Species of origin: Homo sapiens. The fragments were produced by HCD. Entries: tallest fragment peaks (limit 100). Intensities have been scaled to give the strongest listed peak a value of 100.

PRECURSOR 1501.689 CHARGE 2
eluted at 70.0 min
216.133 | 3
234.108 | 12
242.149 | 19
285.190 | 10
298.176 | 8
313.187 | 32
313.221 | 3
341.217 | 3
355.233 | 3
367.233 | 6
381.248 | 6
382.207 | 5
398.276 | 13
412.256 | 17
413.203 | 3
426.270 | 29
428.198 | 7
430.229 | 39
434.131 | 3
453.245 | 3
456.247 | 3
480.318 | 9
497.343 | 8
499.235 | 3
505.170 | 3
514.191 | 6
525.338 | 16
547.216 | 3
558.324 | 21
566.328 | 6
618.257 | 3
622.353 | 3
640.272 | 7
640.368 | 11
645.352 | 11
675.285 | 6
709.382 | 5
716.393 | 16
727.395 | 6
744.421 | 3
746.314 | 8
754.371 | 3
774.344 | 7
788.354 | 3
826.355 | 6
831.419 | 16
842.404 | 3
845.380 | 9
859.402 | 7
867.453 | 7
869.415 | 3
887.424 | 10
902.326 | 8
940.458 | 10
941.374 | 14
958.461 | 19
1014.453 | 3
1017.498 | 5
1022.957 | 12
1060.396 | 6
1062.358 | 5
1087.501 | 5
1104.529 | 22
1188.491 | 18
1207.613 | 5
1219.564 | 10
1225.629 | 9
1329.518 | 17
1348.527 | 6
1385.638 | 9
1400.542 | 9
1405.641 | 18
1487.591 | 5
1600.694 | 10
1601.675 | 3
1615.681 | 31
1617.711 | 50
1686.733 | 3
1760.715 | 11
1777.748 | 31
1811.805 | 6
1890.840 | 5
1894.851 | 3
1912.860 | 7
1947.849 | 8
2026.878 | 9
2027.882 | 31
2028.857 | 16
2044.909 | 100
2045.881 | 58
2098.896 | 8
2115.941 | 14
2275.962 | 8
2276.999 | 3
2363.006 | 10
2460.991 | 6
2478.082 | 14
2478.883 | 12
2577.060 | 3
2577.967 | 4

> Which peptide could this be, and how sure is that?
ALGALVDSC(cam)APGLC(cam)PDWDSWDASKPVTN
Assignment confidence: 99%
Next best: none found

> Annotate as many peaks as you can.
[(216.133, "internal-SK"), (234.108, "y2"), (242.149, "b3"), (285.190, "a4"), (298.176, "internal-PVT"), (313.187, "b4"), (341.217, "internal-GALV"), (355.233, "internal-LGAL"), (398.276, "a5"), (412.256, "internal-SKPV"), (413.203, "y4-NH3"), (426.270, "b5"), (428.198, "internal-PGLC(cam)"), (430.229, "y4"), (434.131, "internal-DSC(cam)A"), (497.343, "a6"), (514.191, "internal-PDWD"), (525.338, "b6"), (558.324, "y5"), (622.353, "b7-H2O"), (640.272, "internal-PGLC(cam)PD"), (640.368, "b7"), (645.352, "y6"), (709.382, "b8-H2O"), (716.393, "y7"), (727.395, "b8"), (831.419, "y8"), (869.415, "b9-H2O"), (887.424, "b9"), (940.458, "b10-H2O"), (958.461, "b10"), (1014.453, "y18-NH3^2"), (1017.498, "y9"), (1022.957, "y18^2"), (1087.501, "y10-NH3"), (1104.529, "y10"), (1207.613, "b13-H2O"), (1219.564, "y11"), (1225.629, "b13"), (1385.638, "b14"), (1405.641, "y12"), (1600.694, "y14-NH3"), (1617.711, "y14"), (1760.715, "y15-NH3"), (1777.748, "y15"), (1890.840, "y16"), (1947.849, "y17"), (2026.878, "y18-H2O"), (2027.882, "y18-NH3"), (2044.909, "y18"), (2098.896, "y19-NH3"), (2115.941, "y19"), (2275.962, "y20"), (2363.006, "y21"), (2460.991, "y22-NH3")]

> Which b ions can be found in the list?
b3, b4, b5, b6, b7, b8, b9, b10, b13 and b14.

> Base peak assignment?
The peak at m/z 2044.909 belongs to y18, i.e. the last 18 residues (PGLCPDWDSWDASKPVTN), charge 1+.

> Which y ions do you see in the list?
y2, y4, y5, y6, y7, y8, y9, y10, y11, y12, y14, y15, y16, y17, y18, y19, y20 and y21.

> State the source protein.
Filamin-A (FLNA, P21333), residues 197 to 224.